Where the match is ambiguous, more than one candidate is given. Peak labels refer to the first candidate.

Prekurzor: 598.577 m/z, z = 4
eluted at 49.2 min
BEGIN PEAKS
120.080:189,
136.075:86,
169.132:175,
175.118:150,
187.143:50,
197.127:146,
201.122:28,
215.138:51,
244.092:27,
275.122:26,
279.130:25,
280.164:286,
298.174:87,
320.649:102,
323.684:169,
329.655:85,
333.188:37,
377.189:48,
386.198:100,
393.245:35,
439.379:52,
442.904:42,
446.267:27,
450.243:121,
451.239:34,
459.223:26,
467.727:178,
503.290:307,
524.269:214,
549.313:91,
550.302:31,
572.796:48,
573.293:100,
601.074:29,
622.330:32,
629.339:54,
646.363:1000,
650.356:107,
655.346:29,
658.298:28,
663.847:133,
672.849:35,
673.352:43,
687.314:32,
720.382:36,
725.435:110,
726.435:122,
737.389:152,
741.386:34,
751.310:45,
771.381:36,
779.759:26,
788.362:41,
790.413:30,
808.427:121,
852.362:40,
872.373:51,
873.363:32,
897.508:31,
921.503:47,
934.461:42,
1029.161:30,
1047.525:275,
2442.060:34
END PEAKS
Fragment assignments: 175.118: y1 +R, 450.243: y3 +FQ, 549.313: y4 +V, 646.363: y5 +P, 323.684: y5++, 275.122: b2 +HH, 279.130: b5++ +GPQ, 658.298: b6 +T, 329.655: b6++, 771.381: b7 +L, 386.198: b7++, 934.461: b8 +Y, 467.727: b8++, 1047.525: b9 +L, 524.269: b9++, 572.796: b10++ +P, 622.330: b11++ +V, 672.849: b12++ +T, 921.503: b17++, 629.339: y5-NH3, 320.649: b6-H2O++, 377.189: b7-H2O++, 459.223: b8-NH3++, 663.847: b12-H2O++, 720.382: b13-H2O++, 169.132: PV-CO internal, 187.143: TL-CO internal, 197.127: PV internal, 201.122: VT internal, 215.138: TL internal, 280.164: PVT-H2O internal, 298.174: PVT internal, 120.080: F immonium, 136.075: Y immonium, 573.293: b10++ M+1, 673.352: b12++ M+1
Putative peptide: HHGPQTLYLPVTLSSIPVFQR as its M+1 isotope - probable, 90%
PTMs: none
Formula: C111H172N30O29
Intensity explained: 72%
Cleavages seen: 13 of 20
Species: Homo sapiens
Observed mass: 2390.279 Da (M+1 peak)

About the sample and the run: The analysed material came from Homo sapiens. Proteolysis was carried out with trypsin. MS/MS fragmentation: HCD.